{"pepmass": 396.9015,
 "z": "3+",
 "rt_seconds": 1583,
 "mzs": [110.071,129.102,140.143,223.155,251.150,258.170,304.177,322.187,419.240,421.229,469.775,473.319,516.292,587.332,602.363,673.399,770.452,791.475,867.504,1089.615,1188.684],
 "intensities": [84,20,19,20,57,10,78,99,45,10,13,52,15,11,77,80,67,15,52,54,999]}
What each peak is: 473.319 (y4), 602.363 (y5), 673.399 (y6), 770.452 (y7), 867.504 (y8), 469.775 (y9^2+), 251.150 (b2), 322.187 (b3), 419.240 (b4), 516.292 (b5), 587.332 (b6), 304.177 (b3-18), 223.155 (a2), 1188.684 (p), 110.071 (immonium H)
Peptide call: HLAPPAEARKV
Certainty: 99%
Runners-up: none close
Chemical formula: C53H89N17O14
Theoretical neutral mass: 1187.6775 Da
Precursor error: +4.4 ppm
Matched intensity: 93%
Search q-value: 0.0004
Protein: Nuclear receptor subfamily 0 group B member 1 (NR0B1, P51843)
Location: 342-352
Species: Homo sapiens
Residues whose order the peaks leave open: H1-L2, A8-V11

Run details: The sample was sourced from Homo sapiens. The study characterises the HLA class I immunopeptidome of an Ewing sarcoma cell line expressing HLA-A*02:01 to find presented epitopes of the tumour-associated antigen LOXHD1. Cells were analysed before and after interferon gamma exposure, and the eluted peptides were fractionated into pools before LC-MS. These are peptides measured without any protease digest. MS instrument: Orbitrap Fusion.